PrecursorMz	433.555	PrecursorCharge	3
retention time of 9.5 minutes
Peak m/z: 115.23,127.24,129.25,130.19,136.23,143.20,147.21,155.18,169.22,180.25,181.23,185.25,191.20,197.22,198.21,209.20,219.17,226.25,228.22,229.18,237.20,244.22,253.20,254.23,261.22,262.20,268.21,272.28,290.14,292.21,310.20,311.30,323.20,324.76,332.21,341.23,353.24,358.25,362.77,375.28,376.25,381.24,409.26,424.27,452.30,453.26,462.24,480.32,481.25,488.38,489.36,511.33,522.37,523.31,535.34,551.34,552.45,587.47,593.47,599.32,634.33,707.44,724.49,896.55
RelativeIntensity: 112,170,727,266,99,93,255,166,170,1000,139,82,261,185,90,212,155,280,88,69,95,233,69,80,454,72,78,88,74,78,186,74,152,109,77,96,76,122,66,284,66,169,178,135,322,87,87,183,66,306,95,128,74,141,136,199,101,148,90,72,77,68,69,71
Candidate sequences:
* IM[+15.9949]AAGDHVINNK	99%
Mods: oxidation on M2
Molecular formula: C54H91N17O18S
Monoisotopic mass: 1297.6449 Da
Intensity explained: 31%
Bonds covered: 8 of 11
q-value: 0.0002
Taxon: Apis mellifera
Labelled peaks: 147.21 (y1+) | 375.28 (y3+) | 488.38 (y4+) | 587.47 (y5+) | 724.49 (y6+) | 362.77 (y6++) | 896.55 (y8+) | 593.47 (y11++) | 332.21 (b3+) | 129.25 (y1-H2O+) | 358.25 (y3-NH3+) | 707.44 (y6-NH3+) | 244.22 (y2-NH3+ or b2-NH3+) | 261.22 (y2+ or b2+) | 376.25 (y3+ 13C) | 489.36 (y4+ 13C)

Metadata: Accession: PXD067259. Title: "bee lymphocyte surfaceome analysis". The sample was prepared from Apis mellifera. Sample details: material: hemocytes; extract: cell-surface tryptic shaving peptides. Proteolytic enzyme: trypsin. Acquired on Orbitrap Exploris 240 with HCD. Fragments were measured at unit resolution, so match them within 0.5 m/z.